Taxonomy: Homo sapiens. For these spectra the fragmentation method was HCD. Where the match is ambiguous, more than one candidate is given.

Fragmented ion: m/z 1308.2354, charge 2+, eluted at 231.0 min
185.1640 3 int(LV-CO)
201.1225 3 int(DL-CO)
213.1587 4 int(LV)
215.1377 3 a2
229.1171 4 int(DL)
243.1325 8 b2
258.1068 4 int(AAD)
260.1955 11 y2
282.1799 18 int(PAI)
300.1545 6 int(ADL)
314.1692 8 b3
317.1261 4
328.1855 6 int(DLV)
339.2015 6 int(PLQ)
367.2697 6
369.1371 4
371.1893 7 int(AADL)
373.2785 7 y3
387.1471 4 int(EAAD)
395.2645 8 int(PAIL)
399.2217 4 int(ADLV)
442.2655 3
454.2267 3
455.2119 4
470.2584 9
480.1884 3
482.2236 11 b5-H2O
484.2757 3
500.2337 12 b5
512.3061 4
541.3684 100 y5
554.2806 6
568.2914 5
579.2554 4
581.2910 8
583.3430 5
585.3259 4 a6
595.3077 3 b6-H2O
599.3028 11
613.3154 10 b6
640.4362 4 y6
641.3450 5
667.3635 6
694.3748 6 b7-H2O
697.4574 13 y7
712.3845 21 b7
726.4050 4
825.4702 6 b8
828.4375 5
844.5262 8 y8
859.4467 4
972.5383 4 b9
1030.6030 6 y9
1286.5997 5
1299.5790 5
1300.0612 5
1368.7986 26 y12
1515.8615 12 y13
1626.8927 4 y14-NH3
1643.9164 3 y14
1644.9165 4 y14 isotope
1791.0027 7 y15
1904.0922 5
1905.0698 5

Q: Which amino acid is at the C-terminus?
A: It is lysine (K).

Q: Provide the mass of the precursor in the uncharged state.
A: 2614.456 Da, which is the difference m/z − 1.00728 multiplied by 2.

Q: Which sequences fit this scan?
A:
  LEAADLVIFQFPLQWFGVPAILK - firm

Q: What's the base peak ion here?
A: m/z 541.3684 represents y5, namely the last 5 residues (PAILK), charge 1+.